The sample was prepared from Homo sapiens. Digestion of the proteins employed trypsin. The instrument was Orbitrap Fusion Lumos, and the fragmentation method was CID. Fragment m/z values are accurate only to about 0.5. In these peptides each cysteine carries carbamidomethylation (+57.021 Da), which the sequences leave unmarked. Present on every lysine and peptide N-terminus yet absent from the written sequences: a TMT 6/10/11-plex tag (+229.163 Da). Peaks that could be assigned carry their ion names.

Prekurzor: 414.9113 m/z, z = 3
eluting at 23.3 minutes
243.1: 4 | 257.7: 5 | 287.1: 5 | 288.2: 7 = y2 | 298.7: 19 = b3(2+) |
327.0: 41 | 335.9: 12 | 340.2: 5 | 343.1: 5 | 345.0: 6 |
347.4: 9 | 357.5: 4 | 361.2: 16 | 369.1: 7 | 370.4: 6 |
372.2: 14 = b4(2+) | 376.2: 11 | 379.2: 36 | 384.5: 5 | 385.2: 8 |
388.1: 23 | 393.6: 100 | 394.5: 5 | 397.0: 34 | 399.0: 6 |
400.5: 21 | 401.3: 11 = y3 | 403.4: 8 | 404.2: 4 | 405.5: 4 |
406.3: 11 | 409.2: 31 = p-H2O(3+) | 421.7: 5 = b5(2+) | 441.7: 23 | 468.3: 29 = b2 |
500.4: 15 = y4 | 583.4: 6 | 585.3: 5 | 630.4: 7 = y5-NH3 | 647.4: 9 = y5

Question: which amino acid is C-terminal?
Arginine, symbol R.

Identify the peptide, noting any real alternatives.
{"THQM(+15.99)VLLR": 0.98}

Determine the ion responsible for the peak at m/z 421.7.
m/z 421.7 corresponds to b5(2+), i.e. the first 5 residues (THQMV), charge 2+.

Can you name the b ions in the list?
b2, b3, b4 and b5.

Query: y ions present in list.
y2, y3, y4 and y5.